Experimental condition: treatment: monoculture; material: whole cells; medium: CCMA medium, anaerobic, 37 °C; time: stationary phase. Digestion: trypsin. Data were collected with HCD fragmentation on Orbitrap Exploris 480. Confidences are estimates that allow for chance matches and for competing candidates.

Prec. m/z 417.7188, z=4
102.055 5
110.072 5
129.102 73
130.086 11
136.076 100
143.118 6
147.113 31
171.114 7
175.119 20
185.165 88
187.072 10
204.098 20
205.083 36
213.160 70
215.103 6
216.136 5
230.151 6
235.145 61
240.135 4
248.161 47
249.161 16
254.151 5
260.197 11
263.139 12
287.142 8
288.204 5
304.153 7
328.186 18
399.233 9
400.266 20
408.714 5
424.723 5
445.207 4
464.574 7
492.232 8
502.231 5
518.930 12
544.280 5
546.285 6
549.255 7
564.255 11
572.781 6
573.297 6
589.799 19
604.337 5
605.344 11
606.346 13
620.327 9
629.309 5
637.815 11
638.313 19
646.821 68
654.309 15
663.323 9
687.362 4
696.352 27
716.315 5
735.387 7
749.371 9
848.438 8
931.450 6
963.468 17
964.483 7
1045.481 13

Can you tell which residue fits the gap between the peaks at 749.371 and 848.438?
A residue mass of 99.068, that of valine (V), matches the observed gap of 99.067.

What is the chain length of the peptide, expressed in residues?
A total of 14 residues.

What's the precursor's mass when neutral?
Applying (m/z − 1.00728) × 4 yields 1666.846 Da.

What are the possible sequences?
- IYVNSKDVEKEDTK: confident, 99%

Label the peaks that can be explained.
imm. E 102.06
y1-H2O 129.10
y1-NH3 130.09
imm. Y 136.08
y1 147.11
int DV 215.10
int SK 216.14
y2-H2O 230.15
int YV-CO 235.15
y2 248.16
a2 249.16
int YV 263.14
y7 2+ 424.72
int NSKD 445.21
y12 3+ 464.57
y4 492.23
y13 3+ 518.93
y9 2+ 546.29
y10 2+ 589.80
y5 620.33
y11-H2O 2+ 637.82
y11-NH3 2+ 638.31
y11 2+ 646.82
y12 2+ 696.35
y6 749.37
y7 848.44
y8 963.47

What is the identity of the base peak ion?
mz=136.076; ion=imm. Y; description=the immonium ion of tyrosine

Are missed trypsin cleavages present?
2, after K6 and K10.

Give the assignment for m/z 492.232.
m/z 492.232 is assigned as y4, that is, the last 4 residues (EDTK), charge 1+.

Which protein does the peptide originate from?
TonB-dependent receptor protein:Formate dehydrogenase, subunit FdhD (MMP1233, Q6LXW3, Methanococcus maripaludis), residues 88 to 101.